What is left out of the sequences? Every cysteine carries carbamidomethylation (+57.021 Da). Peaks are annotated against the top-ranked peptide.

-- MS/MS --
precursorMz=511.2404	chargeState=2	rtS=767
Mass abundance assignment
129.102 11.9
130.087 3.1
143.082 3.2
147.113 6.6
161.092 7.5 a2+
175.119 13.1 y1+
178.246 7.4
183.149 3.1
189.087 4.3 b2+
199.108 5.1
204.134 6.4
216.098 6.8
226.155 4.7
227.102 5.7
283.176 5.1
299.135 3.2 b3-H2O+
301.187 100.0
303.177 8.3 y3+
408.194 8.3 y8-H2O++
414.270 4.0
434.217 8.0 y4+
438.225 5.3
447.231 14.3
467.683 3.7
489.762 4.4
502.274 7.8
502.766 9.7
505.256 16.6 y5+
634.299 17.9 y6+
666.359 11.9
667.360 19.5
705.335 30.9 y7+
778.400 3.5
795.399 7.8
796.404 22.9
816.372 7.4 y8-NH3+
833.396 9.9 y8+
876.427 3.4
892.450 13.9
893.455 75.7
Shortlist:
1. TSQAEAMGAR [99%]
Modified residues: none
Error: +0.4 ppm
Intensity explained: 26%
Bonds covered: 7 of 9
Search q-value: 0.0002
Observed mass: 1020.466 Da
Cleavage: one end was not made by the enzyme
Order not shown by the fragments: T1-S2, G8-A9

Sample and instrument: The origin of the sample is Moorella thermoacetica ATCC 39073. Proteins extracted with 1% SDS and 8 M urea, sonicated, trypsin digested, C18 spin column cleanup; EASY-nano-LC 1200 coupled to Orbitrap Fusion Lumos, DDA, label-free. Sample conditions: strain: ATCC 39073. The proteins were cleaved with trypsin. Note that the data were acquired on Orbitrap Fusion Lumos with HCD fragmentation.